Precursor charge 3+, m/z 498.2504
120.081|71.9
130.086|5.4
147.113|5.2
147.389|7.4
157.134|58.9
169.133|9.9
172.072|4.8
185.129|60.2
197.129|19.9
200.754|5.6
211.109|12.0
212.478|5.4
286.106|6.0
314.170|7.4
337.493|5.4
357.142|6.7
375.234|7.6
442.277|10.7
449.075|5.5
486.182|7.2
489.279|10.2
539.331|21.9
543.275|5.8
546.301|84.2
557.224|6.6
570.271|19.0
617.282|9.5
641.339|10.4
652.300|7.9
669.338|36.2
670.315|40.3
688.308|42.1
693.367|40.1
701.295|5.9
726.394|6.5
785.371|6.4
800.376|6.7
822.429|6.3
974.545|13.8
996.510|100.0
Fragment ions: 375.23 y3 +LSR | 489.28 y4 +N | 546.30 y5 +G | 693.37 y6 +F | 669.34 b6 | 800.38 b7 +M | 570.27 y10-H2O++ | 641.34 a6 | 120.08 imm(F)
Sequences that fit:
#1 VHVEGFMFGNLSR - highly likely, 90%
Mods: none | Elemental formula: C67H101N19O18S | Monoisotopic mass: 1491.7293 Da | Matched intensity: 36% | Backbone bonds with an ion: 5 of 12 | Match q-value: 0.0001 | Protein match: Insulin-degrading enzyme (LOC113505516, A0A7E5WU41) | Position in protein: 713-725

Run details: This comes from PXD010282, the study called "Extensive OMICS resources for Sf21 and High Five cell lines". Species listed for the study: Spodoptera frugiperda and Trichoplusia ni. The sample: strain: High Five; material: cells; extract: tryptic peptides, high pH reversed-phase prefractionated; method: MaxQuant Andromeda peak list, HCD FTMS. Enzyme used for proteolysis: trypsin. Processing: isotope clusters collapsed and converted to charge 1; other peaks left as measured.